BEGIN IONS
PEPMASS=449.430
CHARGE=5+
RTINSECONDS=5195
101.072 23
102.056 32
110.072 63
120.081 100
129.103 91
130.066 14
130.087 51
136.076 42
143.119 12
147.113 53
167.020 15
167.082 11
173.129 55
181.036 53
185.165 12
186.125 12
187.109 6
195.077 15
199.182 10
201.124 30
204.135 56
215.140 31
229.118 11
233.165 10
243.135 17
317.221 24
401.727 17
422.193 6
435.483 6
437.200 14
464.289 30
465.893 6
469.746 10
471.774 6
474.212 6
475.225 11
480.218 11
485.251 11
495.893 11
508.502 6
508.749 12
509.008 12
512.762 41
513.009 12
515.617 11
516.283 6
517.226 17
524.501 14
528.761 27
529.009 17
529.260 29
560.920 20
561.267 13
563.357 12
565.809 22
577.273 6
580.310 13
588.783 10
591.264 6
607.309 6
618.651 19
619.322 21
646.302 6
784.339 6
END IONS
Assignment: LEM[Oxidation]DGHLNRGFHQEVFLGK
Conf.: 0.99
Modified residues: oxidation on M3 | Explained intensity: 55% | Bond coverage: 10 of 18 | Neutral mass: 2242.114 Da | Order not shown by the fragments: L1-E2, G5-H6, L7-H12, Q13-E14
Annotation: imm(Q) (101.072), imm(E) (102.056), imm(H) (110.072), imm(F) (120.081), y1-H2O (129.103), y1-NH3 (130.087), y1 (147.113), y2-H2O (186.125), y2-NH3 (187.109), internal-EV-CO (201.124), y2 (204.135), a2 (215.140), internal-EV (229.118), b2 (243.135), y3 (317.221), y7-H2O 2+ (401.727), y4 (464.289), b12 3+ (475.225), y13 3+ (515.617), b14 3+ (560.920), b10-H2O 2+ (561.267), y5 (563.357), y15 3+ (580.310), y16 3+ (618.651)

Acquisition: Organism of origin: Homo sapiens. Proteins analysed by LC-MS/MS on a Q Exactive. Experimental condition: method: Q Exactive, LC-MS/MS. The sample was digested using trypsin. Note that fragmentation was by HCD.